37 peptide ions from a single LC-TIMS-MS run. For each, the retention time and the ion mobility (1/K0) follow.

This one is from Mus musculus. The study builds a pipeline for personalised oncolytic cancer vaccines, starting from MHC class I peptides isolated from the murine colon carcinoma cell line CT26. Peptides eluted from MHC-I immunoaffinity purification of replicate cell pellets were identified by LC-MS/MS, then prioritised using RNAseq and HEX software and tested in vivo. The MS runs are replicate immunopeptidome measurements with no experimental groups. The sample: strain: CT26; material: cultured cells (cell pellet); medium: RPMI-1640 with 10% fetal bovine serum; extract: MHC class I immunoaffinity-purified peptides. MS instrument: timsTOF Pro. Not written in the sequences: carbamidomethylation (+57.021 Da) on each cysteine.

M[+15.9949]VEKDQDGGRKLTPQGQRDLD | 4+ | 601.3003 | 9.9 min | 0.862
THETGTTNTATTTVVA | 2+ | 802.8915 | 12.0 min | 1.064
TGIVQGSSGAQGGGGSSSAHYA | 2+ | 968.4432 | 12.0 min | 1.141
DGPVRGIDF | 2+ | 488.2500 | 20.5 min | 0.827
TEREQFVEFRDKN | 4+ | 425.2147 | 12.1 min | 0.792
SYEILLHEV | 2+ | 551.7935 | 22.7 min | 0.883
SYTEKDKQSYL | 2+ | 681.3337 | 11.1 min | 1.006
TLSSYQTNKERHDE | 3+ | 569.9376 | 3.4 min | 0.837
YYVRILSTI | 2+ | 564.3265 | 23.7 min | 0.915
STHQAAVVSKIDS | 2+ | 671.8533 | 10.4 min | 0.992
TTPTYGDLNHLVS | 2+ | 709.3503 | 20.2 min | 1.021
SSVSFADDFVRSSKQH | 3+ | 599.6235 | 15.8 min | 0.874
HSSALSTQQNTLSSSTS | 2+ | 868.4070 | 12.2 min | 1.118
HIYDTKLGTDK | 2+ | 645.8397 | 10.6 min | 0.997
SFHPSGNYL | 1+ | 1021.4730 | 15.6 min | 1.151
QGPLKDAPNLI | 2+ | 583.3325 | 19.9 min | 0.923
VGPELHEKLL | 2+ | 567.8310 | 16.7 min | 0.917
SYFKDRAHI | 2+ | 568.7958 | 10.7 min | 0.926
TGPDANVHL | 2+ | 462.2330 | 14.3 min | 0.818
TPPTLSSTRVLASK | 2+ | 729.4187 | 14.1 min | 1.069
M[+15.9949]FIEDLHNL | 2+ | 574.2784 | 22.2 min | 0.912
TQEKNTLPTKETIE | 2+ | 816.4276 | 12.0 min | 1.086
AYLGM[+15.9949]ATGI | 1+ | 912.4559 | 19.8 min | 1.129
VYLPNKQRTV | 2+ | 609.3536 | 11.1 min | 0.968
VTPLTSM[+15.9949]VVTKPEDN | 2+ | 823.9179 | 16.4 min | 1.095
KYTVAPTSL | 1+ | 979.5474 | 15.5 min | 1.094
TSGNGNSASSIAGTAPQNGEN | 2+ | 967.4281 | 13.0 min | 1.147
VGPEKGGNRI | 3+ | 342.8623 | 1.7 min | 0.700
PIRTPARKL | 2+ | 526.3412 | 12.8 min | 0.900
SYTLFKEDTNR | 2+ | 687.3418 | 13.9 min | 1.026
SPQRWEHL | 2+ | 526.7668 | 11.7 min | 0.868
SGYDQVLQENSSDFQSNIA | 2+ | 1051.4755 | 23.7 min | 1.220
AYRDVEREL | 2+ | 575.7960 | 12.6 min | 0.916
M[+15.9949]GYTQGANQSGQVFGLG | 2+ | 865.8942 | 22.0 min | 1.094
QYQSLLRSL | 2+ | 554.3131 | 21.0 min | 0.902
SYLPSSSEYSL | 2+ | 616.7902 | 23.0 min | 0.936
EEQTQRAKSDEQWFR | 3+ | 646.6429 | 11.9 min | 0.901